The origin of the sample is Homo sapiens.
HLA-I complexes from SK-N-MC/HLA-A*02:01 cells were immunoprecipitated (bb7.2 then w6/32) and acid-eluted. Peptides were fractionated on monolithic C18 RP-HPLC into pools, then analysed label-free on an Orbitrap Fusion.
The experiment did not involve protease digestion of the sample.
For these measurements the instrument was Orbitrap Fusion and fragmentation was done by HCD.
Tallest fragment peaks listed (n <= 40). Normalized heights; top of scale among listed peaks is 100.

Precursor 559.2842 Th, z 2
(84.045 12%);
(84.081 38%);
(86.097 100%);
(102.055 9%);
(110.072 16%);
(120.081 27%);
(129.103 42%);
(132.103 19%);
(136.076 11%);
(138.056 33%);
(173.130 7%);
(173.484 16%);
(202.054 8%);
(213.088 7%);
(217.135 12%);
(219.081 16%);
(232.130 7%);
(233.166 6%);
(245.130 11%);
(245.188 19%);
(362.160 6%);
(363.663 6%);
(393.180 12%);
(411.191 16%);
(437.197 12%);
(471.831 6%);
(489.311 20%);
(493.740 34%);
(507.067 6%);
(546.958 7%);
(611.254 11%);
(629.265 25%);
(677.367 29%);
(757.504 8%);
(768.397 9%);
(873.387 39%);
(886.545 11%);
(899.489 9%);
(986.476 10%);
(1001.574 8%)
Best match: AM[Oxidation]PDPTPFLL (prob. 90%)
Modifications: oxidation on M2; Explained intensity: 49%; Protein match: Coiled-coil domain-containing protein 92 (CCDC92, Q53HC0); Position in protein: 239-248; Protein's organism: Homo sapiens; Observed mass: 1116.554 Da
Annotation:
(84.045 12%) "unassigned";
(84.081 38%) "unassigned";
(86.097 100%) "immonium L/I";
(102.055 9%) "unassigned";
(110.072 16%) "unassigned";
(120.081 27%) "immonium F";
(129.103 42%) "unassigned";
(132.103 19%) "y1";
(136.076 11%) "unassigned";
(138.056 33%) "unassigned";
(173.130 7%) "unassigned";
(173.484 16%) "unassigned";
(202.054 8%) "unassigned";
(213.088 7%) "int PD";
(217.135 12%) "int PF-28";
(219.081 16%) "b2";
(232.130 7%) "unassigned";
(233.166 6%) "unassigned";
(245.130 11%) "int PF";
(245.188 19%) "y2";
(362.160 6%) "unassigned";
(363.663 6%) "unassigned";
(393.180 12%) "unassigned";
(411.191 16%) "int PDPT";
(437.197 12%) "unassigned";
(471.831 6%) "unassigned";
(489.311 20%) "y4";
(493.740 34%) "unassigned";
(507.067 6%) "unassigned";
(546.958 7%) "unassigned";
(611.254 11%) "b6-18";
(629.265 25%) "b6";
(677.367 29%) "unassigned";
(757.504 8%) "unassigned";
(768.397 9%) "unassigned";
(873.387 39%) "b8";
(886.545 11%) "unassigned";
(899.489 9%) "y8";
(986.476 10%) "b9";
(1001.574 8%) "unassigned"